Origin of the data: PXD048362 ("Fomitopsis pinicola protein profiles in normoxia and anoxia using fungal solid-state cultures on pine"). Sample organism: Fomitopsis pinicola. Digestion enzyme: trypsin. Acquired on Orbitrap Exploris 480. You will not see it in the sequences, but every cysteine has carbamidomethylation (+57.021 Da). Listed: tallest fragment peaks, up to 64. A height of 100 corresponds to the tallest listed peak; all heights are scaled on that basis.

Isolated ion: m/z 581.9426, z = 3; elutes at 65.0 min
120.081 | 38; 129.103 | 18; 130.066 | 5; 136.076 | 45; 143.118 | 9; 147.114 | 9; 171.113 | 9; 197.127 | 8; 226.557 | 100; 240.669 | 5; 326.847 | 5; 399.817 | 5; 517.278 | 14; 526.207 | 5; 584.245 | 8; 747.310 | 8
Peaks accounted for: 147.11 is y1 +K | 517.28 is y4 +PWS | 584.25 is b6 | 747.31 is b7 +Y | 129.10 is y1-H2O | 143.12 is int(GL-CO) | 171.11 is int(GL) | 120.08 is immonium F | 136.08 is immonium Y
Putative peptide: SSHSNAYFYGLPWSK [fairly high, 90%]
Modifications: none
Molecular formula: C82H110N20O23
Precursor mass error: +0.4 ppm
Bond coverage: 4 of 14
Residues whose order the peaks leave open: S1-A6, F8-L11, P12-S14